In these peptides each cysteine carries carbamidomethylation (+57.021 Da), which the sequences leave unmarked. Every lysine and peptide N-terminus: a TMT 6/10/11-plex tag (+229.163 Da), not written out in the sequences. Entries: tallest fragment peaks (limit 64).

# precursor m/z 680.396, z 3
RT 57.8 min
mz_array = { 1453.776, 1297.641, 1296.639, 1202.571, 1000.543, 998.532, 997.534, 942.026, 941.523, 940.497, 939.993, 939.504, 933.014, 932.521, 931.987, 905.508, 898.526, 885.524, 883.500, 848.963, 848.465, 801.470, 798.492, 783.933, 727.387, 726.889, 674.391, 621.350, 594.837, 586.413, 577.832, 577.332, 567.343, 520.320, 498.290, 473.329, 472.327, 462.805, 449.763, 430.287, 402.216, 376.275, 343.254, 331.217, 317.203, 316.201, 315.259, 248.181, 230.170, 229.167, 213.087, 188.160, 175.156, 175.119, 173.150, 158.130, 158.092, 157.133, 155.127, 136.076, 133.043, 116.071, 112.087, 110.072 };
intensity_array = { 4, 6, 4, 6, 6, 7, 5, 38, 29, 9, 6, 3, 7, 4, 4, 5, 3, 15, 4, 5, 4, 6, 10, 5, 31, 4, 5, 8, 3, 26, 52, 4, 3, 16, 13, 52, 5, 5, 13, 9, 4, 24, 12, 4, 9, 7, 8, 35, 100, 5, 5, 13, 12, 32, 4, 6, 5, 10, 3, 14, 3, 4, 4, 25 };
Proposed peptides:
- LSHKDDSPDLPK, probability 0.99
PTMs: only the fixed ones
Chemical formula: C82[13C]12H154N19[15N]3O27
Calculated monoisotopic mass: 2038.1667 Da
Explained intensity: 54%
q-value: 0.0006
Protein match: Albumin (ALB, P02769)
Residues: 127-138
Peptide ends: one end was not made by the enzyme
Order taken from the database: P8-D9
Assignments: 376.28 is y1, 473.33 is y2, 586.41 is y3, 798.49 is y5, 885.52 is y6, 1000.54 is y7, 848.96 is y11 2+, 343.25 is b1, 430.29 is b2, 567.34 is b3, 462.81 is b4 2+, 520.32 is b5 2+, 577.83 is b6 2+, 621.35 is b7 2+, 1453.78 is b9, 727.39 is b9 2+, 783.93 is b10 2+, 315.26 is a1, 674.39 is parent-H2O 3+, 213.09 is int(PD), 110.07 is immonium H, 230.17 is cleaved tag

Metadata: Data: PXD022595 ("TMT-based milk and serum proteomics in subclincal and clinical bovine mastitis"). In terms of species, the sample is from Bos taurus. Recorded for this sample: material: serum. Protease used: trypsin. Acquired on Q Exactive.